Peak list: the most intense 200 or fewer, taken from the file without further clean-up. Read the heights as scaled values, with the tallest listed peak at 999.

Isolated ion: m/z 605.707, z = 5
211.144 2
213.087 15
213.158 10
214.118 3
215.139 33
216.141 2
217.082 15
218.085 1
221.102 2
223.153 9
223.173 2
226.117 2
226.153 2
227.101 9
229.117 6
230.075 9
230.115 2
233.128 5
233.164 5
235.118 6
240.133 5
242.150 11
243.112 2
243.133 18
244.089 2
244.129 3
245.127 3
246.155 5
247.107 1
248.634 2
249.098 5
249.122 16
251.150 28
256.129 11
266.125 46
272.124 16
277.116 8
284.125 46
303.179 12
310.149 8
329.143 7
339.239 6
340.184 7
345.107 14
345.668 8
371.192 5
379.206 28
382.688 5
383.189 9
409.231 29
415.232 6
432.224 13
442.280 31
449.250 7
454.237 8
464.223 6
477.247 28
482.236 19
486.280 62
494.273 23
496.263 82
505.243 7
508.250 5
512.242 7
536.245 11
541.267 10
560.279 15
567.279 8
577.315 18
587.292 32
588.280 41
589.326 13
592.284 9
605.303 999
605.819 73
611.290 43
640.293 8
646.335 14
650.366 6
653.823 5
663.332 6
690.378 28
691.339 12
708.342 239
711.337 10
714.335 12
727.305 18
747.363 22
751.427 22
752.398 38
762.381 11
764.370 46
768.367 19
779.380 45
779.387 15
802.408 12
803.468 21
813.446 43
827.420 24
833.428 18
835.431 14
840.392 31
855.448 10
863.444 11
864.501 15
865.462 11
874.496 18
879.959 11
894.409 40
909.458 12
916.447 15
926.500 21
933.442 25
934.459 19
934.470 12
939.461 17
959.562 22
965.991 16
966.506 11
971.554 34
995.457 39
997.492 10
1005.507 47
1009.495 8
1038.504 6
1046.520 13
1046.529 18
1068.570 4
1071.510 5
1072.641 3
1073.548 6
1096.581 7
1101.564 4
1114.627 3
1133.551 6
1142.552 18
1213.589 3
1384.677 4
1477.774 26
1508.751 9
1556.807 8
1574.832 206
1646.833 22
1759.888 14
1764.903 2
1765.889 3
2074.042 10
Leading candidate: TATAHPGQVAAVAGFHPGFLVTDAPDSPHR
Certainty: 0.99
Monoisotopic mass: 3023.5002 Da | Explained intensity: 22% | Protein: Carboxymethylenebutenolidase (clcD, A0ABY3YT36) | Position in protein: 140-169 | Observed mass: 3023.499 Da
Identified fragments: 226.12 is int. ATA-H2O; 242.15 is int. VAA; 244.13 is int. ATA; 248.63 is y4²⁺; 256.13 is b3-H2O; 284.13 is int. DAP; 310.15 is int. TAH; 345.67 is y6-H2O²⁺; 382.69 is b8²⁺; 409.23 is y3; 415.23 is int. PGFL; 432.22 is b9²⁺; 464.22 is b5-H2O; 482.24 is b5; 496.26 is y4; 611.29 is y5; 708.34 is y6; 764.37 is b8; 779.38 is y7; 863.44 is b9; 894.41 is y8; 909.46 is b19²⁺; 934.47 is b10; 995.46 is y9; 1005.51 is b11; 1508.75 is y14

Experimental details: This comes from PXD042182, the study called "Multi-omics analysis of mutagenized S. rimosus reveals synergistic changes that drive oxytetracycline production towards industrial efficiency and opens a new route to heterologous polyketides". Sampled organism(s): Streptomyces rimosus subsp. rimosus. Sample details: material: cells. Digestion enzyme: trypsin. The peptides were measured on Q Exactive HF. Fragments with a clear isotope pattern were recalculated as singly charged ions.